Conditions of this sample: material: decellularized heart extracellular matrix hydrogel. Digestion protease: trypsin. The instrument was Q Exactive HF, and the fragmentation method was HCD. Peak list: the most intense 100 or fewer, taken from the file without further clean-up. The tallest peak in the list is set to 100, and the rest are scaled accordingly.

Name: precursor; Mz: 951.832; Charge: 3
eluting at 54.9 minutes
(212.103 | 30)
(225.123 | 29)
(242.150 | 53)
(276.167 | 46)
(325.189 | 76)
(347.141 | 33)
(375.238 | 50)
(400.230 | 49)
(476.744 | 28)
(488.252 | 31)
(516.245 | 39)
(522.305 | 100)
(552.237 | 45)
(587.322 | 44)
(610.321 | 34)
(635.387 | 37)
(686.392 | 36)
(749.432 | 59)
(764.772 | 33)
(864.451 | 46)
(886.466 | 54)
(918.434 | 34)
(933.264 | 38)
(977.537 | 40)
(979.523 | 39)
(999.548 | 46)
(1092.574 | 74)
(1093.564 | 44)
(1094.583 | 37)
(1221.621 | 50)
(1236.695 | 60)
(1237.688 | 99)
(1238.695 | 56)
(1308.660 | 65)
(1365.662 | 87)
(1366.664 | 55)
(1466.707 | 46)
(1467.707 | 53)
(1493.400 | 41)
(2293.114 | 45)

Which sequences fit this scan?
LQPNLYVVAELFTGSEDLDNIFVTR [very high, 99%]

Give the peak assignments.
internal-PN 212.103; b2-NH3 225.123; b2 242.150; y2 276.167; internal-PNL 325.189; y3 375.238; internal-PNLY 488.252; y4 522.305; internal-PNLYV 587.322; y5 635.387; internal-PNLYVV 686.392; y6 749.432; y7 864.451; y8 977.537; y9 1092.574; y10 1221.621; y11 1308.660; y12 1365.662; y12 isotope 1366.664; y13 1466.707; y13 isotope 1467.707